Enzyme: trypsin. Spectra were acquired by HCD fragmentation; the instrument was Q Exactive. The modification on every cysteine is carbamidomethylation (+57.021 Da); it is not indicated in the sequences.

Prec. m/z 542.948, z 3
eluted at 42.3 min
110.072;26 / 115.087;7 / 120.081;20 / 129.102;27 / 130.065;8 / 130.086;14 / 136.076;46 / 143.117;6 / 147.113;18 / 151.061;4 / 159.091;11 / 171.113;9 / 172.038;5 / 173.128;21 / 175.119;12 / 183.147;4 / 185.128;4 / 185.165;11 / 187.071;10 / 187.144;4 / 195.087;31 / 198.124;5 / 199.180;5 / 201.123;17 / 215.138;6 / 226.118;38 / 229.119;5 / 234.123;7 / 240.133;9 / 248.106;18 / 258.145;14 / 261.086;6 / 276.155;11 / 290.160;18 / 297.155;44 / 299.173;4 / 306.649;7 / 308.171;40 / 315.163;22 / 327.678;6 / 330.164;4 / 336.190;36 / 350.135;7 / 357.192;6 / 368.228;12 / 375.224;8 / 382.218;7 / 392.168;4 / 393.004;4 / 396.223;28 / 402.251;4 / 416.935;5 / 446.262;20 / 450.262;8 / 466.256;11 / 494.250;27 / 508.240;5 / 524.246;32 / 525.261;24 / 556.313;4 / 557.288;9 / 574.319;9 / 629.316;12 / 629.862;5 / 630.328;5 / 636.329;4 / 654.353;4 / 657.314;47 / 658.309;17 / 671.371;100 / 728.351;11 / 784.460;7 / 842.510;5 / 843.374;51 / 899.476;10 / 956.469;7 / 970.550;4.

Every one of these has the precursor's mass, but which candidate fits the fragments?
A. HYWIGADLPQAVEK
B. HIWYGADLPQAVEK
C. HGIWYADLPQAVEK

C
How many b and y ions does each candidate match? 13 for A, 13 for B and 16 for C.

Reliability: 99%
Labelled peaks: 671.371 [y6], 843.374 [b7], 657.314 [b5], 136.076 [immonium Y], 297.155 [internal-PQA], 308.171 [b3], 226.118 [internal-PQ], 336.190 [y6 2+], 195.087 [b2], 396.223 [internal-PQAV], 129.102 [y1-H2O], 494.250 [b4], 110.072 [immonium H], 446.262 [y4], 147.113 [y1], 290.160 [b3-H2O], 201.123 [internal-DL-CO], 258.145 [y2-H2O], 130.086 [y1-NH3], 629.316 [a5], 159.091 [immonium W], 728.351 [b6], 276.155 [y2], 466.256 [a4], 187.071 [internal-AD], 899.476 [y8], 557.288 [y5-NH3], 574.319 [y5], 171.113 [internal-GI], 375.224 [y3], 956.469 [b8], 784.460 [y7], 350.135 [internal-YAD], 357.192 [internal-GIW], 143.117 [internal-GI-CO], 327.678 [y6-NH3 2+], 229.119 [internal-DL], 198.124 [internal-PQ-CO], 299.173 [internal-QAV], 556.313 [y5-H2O]